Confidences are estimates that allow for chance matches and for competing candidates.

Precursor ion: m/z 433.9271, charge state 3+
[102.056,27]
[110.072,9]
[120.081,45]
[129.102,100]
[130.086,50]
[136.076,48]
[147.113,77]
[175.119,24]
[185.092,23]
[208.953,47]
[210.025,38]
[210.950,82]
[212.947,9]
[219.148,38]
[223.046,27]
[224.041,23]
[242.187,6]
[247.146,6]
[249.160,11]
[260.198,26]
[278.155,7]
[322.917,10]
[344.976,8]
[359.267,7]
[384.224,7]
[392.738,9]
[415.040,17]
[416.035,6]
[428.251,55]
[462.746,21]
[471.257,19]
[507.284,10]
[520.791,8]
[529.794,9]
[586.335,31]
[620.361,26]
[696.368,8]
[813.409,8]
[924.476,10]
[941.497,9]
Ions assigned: {"147.113": "y1", "260.198": "y2", "359.267": "y3", "529.794": "y9^2", "586.335": "y10^2", "242.187": "b2", "941.497": "b8", "471.257": "b8^2", "520.791": "b9^2", "129.102": "y1-H2O", "130.086": "y1-NH3", "696.368": "b6-NH3", "924.476": "b8-NH3", "462.746": "b8-NH3^2", "428.251": "precursor-NH3^3", "102.056": "E immonium"}
Suggested sequence: KIREGQ[+0.9840]VEVLK
ID confidence: 95%
PTMs: deamidation on Q6; Error: +2.8 ppm; Bonds covered: 5 of 10; From protein: Caveolae-associated protein 1 (CAVIN1, Q6NZI2); Species: Homo sapiens; Neutral mass: 1298.759 Da; Order taken from the database: R3-E8

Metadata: The sample under study is from Homo sapiens. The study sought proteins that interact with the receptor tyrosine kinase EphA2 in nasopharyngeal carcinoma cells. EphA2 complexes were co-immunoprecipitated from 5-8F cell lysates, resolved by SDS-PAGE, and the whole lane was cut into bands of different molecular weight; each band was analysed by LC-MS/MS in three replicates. The sample: strain: 5-8F nasopharyngeal carcinoma cell line; material: cell lysate; health: nasopharyngeal carcinoma; extract: anti-EphA2 co-immunoprecipitate, SDS-PAGE in-gel tryptic digest. Enzymatic digestion was performed using trypsin. Instrument: Q Exactive; fragmentation: HCD.